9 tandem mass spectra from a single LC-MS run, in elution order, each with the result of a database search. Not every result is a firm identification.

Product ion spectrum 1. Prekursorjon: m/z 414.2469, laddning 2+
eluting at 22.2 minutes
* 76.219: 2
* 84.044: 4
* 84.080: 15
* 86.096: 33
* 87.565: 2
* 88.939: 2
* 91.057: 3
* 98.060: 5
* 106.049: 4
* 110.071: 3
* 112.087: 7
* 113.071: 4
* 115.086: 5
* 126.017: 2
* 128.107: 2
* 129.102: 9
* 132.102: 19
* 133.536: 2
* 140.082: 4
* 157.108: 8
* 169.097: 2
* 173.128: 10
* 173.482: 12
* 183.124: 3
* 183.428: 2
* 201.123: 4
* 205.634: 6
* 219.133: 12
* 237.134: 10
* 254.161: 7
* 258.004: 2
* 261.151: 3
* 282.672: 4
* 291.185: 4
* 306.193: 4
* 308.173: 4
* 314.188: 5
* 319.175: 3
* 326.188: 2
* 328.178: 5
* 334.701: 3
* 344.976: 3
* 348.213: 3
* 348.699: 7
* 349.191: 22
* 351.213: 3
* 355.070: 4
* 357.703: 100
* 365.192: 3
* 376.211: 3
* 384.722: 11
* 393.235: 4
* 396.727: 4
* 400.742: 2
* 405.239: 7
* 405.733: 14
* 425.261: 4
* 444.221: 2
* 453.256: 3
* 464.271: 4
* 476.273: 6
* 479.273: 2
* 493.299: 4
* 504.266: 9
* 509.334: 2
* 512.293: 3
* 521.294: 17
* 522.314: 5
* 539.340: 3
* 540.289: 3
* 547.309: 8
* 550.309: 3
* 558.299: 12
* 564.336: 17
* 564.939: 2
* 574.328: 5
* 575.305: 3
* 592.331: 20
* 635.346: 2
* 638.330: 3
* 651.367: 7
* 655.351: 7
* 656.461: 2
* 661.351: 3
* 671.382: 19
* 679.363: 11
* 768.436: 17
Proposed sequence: unidentified

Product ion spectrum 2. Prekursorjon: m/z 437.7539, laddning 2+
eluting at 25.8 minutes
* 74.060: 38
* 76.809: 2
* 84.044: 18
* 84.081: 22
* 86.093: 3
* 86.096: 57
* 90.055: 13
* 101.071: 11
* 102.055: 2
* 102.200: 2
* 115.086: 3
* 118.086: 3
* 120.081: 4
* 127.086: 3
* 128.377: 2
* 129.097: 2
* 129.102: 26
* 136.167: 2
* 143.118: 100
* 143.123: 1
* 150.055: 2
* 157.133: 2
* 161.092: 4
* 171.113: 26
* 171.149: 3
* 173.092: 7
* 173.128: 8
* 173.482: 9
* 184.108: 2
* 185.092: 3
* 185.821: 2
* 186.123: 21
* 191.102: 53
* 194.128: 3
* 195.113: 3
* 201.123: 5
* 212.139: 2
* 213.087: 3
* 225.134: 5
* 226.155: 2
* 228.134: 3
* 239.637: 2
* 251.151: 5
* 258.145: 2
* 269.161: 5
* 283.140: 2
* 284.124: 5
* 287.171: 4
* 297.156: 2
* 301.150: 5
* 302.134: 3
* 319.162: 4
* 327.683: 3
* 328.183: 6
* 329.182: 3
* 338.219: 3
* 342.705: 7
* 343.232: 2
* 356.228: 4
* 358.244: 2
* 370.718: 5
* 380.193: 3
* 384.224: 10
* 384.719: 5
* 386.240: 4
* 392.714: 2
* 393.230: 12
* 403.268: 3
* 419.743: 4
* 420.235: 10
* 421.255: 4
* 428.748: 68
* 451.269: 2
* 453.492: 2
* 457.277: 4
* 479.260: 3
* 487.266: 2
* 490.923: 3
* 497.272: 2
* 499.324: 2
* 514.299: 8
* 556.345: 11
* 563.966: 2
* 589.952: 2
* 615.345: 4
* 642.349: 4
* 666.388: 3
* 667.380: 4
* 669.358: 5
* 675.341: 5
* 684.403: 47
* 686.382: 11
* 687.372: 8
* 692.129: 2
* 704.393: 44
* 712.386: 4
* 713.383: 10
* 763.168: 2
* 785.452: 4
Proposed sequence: GLGKTVQTA
Conf.: 0.95
Mods: none
Formula: C37H67N11O13
Annotation: [(74.060, "T immonium"), (84.044, "Q-NH3 immonium"), (84.081, "K-NH3 immonium"), (86.096, "L/I immonium"), (90.055, "y1"), (101.071, "Q immonium"), (143.118, "a2"), (171.113, "b2"), (173.092, "y2-H2O"), (173.128, "int(TV-CO)"), (186.123, "int(GK)"), (191.102, "y2"), (201.123, "int(TV)"), (228.134, "b3"), (269.161, "int(GKT-H2O)"), (287.171, "int(GKT)"), (301.150, "y3-H2O"), (302.134, "y3-NH3"), (319.162, "y3"), (329.182, "int(TVQ)"), (338.219, "b4-H2O"), (342.705, "b7^2"), (356.228, "b4"), (384.224, "b8-H2O^2"), (384.719, "b8-NH3^2"), (386.240, "int(GKTV)"), (393.230, "b8^2"), (428.748, "prec-H2O^2"), (457.277, "b5"), (556.345, "b6"), (666.388, "b7-H2O"), (667.380, "b7-NH3"), (684.403, "b7"), (686.382, "y7-H2O"), (687.372, "y7-NH3"), (704.393, "y7"), (785.452, "b8")]

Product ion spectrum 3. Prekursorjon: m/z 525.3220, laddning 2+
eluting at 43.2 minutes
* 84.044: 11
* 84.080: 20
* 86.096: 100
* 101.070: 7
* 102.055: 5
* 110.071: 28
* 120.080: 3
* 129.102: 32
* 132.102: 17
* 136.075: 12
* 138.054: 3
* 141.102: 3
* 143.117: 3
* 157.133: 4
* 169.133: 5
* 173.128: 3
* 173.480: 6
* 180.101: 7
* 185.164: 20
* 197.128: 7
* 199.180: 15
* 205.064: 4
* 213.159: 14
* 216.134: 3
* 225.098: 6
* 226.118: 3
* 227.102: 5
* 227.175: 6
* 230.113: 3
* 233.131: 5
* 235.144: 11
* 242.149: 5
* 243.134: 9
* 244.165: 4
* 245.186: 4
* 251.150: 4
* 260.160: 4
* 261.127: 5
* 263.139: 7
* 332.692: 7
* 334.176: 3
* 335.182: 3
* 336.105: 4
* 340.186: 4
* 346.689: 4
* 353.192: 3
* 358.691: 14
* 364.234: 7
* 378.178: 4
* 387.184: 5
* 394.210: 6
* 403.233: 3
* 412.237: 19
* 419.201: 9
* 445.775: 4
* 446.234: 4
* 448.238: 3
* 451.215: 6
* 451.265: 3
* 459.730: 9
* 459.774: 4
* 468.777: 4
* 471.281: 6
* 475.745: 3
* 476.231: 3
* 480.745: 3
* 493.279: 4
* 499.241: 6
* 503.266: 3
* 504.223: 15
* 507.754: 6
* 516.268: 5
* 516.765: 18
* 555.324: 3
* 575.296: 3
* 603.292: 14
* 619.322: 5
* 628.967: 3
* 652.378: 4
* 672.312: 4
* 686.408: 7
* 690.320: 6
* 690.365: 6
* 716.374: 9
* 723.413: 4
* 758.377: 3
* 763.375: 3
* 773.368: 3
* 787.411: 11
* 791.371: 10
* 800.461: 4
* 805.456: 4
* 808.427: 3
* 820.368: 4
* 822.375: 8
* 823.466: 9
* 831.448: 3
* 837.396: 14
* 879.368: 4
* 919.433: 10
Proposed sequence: ILHSKPELI
Conf.: 0.95
Mods: none
Formula: C49H84N12O13
Annotation: [(84.044, "E-H2O immonium"), (84.080, "K-NH3 immonium"), (86.096, "L/I immonium"), (102.055, "E immonium"), (110.071, "H immonium"), (132.102, "y1"), (199.180, "a2"), (227.175, "b2"), (245.186, "y2"), (335.182, "int(HSK-H2O)"), (340.186, "int(PEL)"), (353.192, "int(HSK)"), (364.234, "b3"), (403.233, "b7^2"), (412.237, "y7^2"), (451.265, "b4"), (459.774, "b8^2"), (468.777, "y8^2"), (471.281, "y4"), (686.408, "y6"), (805.456, "b7"), (823.466, "y7")]

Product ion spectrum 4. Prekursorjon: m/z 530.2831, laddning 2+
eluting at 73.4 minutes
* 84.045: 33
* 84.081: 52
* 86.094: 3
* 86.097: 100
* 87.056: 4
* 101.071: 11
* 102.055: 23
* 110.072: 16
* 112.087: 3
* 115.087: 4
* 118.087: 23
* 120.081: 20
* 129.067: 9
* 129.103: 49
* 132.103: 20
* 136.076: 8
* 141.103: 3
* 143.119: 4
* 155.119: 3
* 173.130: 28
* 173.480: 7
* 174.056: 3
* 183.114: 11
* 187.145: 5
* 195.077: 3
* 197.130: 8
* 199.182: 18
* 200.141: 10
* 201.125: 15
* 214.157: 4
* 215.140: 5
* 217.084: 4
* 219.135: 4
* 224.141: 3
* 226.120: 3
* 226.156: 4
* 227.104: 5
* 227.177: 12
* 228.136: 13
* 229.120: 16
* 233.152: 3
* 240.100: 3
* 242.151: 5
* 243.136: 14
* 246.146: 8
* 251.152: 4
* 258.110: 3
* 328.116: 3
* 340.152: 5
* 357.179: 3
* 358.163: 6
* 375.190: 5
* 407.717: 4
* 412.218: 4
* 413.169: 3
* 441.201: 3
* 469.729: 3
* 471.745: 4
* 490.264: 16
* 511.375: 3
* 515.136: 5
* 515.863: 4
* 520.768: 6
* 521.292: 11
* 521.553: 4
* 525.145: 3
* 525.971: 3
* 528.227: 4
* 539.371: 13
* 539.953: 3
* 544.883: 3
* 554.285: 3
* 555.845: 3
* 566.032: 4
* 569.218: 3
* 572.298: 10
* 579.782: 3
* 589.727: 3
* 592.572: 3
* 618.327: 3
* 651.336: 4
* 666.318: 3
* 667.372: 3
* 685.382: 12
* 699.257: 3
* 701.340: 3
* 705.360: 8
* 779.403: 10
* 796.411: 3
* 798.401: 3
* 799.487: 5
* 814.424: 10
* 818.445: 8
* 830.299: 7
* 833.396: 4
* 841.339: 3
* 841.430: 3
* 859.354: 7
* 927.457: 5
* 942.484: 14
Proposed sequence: TVEEIIENL
Conf.: 0.95
Mods: none
Formula: C46H78N10O18
Annotation: [(84.045, "E-H2O immonium"), (86.097, "L/I immonium"), (87.056, "N immonium"), (102.055, "E immonium"), (132.103, "y1"), (173.130, "a2"), (183.114, "b2-H2O"), (201.125, "b2"), (228.136, "y2-H2O"), (229.120, "y2-NH3"), (246.146, "y2"), (357.179, "y3-H2O"), (358.163, "y3-NH3"), (375.190, "y3"), (441.201, "b4-H2O"), (554.285, "b5-H2O"), (572.298, "b5"), (667.372, "b6-H2O"), (685.382, "b6"), (796.411, "b7-H2O"), (814.424, "b7"), (841.430, "y7-H2O")]

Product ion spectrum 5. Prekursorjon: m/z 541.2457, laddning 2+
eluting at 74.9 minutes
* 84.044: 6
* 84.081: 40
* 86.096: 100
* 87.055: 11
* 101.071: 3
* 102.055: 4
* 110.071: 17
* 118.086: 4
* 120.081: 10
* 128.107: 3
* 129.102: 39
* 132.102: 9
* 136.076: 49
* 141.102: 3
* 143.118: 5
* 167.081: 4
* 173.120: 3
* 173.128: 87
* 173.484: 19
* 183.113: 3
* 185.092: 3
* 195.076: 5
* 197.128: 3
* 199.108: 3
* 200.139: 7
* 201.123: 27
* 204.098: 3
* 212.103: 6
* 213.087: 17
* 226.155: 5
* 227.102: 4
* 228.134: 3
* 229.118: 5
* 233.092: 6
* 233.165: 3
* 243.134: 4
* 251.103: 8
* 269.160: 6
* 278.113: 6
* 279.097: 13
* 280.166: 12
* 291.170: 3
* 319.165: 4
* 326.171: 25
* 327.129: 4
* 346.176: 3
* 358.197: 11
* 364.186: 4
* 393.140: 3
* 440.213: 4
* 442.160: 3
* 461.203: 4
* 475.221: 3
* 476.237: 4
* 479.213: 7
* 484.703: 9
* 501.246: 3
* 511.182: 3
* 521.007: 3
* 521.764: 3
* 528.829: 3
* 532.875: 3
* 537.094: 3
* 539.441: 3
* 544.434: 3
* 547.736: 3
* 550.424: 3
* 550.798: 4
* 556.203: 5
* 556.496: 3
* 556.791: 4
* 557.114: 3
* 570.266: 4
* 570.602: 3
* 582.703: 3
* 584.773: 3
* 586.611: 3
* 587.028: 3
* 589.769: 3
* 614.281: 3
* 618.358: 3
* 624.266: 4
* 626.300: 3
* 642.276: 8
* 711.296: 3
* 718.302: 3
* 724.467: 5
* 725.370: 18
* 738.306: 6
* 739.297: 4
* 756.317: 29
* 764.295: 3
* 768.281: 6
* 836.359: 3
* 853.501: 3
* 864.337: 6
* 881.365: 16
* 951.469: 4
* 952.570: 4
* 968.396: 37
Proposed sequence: unassigned

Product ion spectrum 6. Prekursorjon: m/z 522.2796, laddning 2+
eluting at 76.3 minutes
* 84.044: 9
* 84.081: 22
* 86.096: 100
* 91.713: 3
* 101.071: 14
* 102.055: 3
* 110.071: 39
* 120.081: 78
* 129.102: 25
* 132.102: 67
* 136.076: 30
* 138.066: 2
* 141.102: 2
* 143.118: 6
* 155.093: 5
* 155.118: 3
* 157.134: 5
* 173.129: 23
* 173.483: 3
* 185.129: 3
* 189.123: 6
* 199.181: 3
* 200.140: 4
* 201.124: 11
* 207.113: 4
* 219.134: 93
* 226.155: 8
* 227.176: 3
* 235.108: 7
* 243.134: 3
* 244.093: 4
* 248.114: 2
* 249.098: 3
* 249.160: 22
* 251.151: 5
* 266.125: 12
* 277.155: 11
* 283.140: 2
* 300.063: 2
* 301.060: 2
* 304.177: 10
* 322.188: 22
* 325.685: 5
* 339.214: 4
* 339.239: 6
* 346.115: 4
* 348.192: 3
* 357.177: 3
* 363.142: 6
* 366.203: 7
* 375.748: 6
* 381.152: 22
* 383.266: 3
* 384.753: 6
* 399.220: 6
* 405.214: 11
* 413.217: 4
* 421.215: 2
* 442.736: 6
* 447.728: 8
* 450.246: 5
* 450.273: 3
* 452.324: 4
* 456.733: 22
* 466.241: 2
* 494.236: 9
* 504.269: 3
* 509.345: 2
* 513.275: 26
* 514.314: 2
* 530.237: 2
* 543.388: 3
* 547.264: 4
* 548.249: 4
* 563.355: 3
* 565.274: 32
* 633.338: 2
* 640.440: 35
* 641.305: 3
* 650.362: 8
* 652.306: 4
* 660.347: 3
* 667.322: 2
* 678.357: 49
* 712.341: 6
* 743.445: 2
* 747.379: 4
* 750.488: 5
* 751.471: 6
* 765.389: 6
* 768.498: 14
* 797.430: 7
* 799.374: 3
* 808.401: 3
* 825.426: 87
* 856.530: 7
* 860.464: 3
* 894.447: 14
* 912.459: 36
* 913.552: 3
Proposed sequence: ALHQDLFSL
Conf.: 0.98
Mods: none
Formula: C48H74N12O14
Annotation: [(84.044, "Q-NH3 immonium"), (86.096, "L/I immonium"), (101.071, "Q immonium"), (110.071, "H immonium"), (120.081, "F immonium"), (132.102, "y1"), (157.134, "a2"), (185.129, "b2"), (201.124, "y2-H2O"), (207.113, "int(FS-CO)"), (219.134, "y2"), (235.108, "int(FS)"), (244.093, "int(QD)"), (251.151, "int(LH)"), (266.125, "int(HQ)"), (283.140, "b5^2"), (304.177, "b3-H2O"), (322.188, "b3"), (348.192, "y3-H2O"), (357.177, "int(QDL)"), (366.203, "y3"), (381.152, "int(HQD)"), (413.217, "b7^2"), (421.215, "y7-H2O^2"), (447.728, "b8-H2O^2"), (450.246, "b4"), (456.733, "b8^2"), (494.236, "int(LHQD)"), (513.275, "prec-H2O^2"), (547.264, "b5-H2O"), (548.249, "b5-NH3"), (565.274, "b5"), (650.362, "a6"), (660.347, "b6-H2O"), (678.357, "b6"), (797.430, "a7"), (808.401, "b7-NH3"), (825.426, "b7"), (894.447, "b8-H2O"), (912.459, "b8")]
Probable co-eluting peptide: YLQPKLLGI (2+), giving y2 189.123, b2 277.155, b3 405.214, y5 543.388, y6 640.440, b6 743.445, y7 768.498, b7 856.530, b8 913.552

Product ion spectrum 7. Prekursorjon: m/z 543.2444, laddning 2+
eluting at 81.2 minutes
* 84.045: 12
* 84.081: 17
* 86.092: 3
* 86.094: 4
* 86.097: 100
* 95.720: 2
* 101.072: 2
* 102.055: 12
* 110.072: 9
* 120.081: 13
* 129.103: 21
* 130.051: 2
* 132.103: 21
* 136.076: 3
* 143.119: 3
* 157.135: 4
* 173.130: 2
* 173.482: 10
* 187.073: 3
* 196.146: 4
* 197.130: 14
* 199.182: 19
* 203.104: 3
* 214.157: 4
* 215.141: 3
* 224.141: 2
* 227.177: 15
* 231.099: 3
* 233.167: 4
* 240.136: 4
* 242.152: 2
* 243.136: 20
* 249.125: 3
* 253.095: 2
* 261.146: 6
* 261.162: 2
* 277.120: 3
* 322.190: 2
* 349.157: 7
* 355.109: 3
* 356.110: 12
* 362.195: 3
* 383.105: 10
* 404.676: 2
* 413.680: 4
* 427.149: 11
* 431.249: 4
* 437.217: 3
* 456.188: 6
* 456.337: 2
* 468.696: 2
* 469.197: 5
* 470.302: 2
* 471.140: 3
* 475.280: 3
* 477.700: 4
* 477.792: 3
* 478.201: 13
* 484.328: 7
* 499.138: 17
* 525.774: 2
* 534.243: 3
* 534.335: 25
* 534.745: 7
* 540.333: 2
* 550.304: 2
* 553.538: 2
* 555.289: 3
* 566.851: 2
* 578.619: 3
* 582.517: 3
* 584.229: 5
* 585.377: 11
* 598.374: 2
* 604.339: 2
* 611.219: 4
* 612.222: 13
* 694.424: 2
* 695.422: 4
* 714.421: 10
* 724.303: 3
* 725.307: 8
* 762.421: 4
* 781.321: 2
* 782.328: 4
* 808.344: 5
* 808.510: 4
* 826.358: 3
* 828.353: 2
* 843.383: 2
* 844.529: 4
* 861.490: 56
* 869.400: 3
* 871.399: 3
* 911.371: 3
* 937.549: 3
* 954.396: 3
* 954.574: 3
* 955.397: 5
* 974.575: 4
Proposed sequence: no confident match

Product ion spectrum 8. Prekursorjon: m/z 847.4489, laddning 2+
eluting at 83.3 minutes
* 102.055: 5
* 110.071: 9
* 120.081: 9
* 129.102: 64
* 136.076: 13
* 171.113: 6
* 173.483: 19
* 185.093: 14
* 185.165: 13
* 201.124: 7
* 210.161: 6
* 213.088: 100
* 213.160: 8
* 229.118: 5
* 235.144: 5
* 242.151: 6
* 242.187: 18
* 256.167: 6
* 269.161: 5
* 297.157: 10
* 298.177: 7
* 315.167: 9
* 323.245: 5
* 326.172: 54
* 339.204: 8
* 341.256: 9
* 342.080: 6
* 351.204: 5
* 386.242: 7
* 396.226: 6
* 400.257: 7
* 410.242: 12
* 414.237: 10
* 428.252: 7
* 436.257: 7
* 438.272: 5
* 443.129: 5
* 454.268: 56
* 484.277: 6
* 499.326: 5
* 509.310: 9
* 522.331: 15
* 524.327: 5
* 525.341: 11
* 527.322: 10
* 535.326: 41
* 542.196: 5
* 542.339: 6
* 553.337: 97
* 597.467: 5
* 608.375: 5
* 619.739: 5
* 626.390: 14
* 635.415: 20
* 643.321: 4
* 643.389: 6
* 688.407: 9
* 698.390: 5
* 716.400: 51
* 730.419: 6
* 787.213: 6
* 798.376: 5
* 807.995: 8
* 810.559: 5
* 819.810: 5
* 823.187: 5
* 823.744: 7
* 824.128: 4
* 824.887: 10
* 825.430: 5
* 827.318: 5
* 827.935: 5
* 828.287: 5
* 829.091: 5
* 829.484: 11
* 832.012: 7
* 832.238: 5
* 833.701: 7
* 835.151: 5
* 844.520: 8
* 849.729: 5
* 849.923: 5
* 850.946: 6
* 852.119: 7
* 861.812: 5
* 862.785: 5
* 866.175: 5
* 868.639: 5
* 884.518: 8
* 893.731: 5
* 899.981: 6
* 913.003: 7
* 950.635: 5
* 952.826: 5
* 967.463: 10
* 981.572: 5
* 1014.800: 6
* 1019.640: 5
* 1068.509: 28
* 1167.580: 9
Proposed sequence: none found

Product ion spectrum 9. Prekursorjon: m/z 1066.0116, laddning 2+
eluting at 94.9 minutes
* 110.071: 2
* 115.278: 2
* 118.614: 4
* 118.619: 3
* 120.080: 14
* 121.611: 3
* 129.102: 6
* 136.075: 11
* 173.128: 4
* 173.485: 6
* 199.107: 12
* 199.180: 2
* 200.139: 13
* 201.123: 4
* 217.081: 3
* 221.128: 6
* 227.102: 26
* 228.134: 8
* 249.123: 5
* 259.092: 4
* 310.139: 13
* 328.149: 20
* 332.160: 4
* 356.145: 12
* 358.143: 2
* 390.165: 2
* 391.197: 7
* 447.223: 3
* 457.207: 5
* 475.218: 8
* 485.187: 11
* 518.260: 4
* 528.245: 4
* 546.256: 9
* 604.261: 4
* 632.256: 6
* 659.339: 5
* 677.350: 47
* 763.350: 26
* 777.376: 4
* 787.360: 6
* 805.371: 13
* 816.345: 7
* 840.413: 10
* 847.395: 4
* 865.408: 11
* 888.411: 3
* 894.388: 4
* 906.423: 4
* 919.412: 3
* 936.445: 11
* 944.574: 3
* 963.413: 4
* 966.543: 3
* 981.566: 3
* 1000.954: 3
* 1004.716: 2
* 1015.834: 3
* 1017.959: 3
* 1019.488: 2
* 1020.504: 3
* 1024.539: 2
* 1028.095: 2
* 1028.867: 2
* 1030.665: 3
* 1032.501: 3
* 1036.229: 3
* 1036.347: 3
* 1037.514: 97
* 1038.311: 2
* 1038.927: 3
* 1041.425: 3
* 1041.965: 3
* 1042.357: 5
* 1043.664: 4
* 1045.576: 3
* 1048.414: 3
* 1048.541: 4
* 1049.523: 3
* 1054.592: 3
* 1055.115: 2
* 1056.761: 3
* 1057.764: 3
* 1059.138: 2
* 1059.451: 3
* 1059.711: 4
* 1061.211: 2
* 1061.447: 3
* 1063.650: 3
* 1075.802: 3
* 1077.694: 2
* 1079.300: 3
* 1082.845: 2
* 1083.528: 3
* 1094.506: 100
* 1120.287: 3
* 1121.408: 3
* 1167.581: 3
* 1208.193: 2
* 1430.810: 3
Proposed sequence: none found

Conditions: The sample originates from Homo sapiens. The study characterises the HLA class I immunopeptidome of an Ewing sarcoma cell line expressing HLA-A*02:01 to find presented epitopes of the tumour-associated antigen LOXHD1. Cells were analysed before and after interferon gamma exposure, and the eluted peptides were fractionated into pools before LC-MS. Experimental condition: run type: fraction series; strain: SK-N-MC expressing HLA-A*02:01; material: cells; health: Ewing sarcoma; treatment: interferon gamma; dose: 100 IU/mL; time: 24 h; extract: HLA class I peptides (bb7.2 immunoprecipitation); fraction: 9. The peptides went into the measurement without being digested by a protease. Instrument and fragmentation method: Orbitrap Fusion, HCD.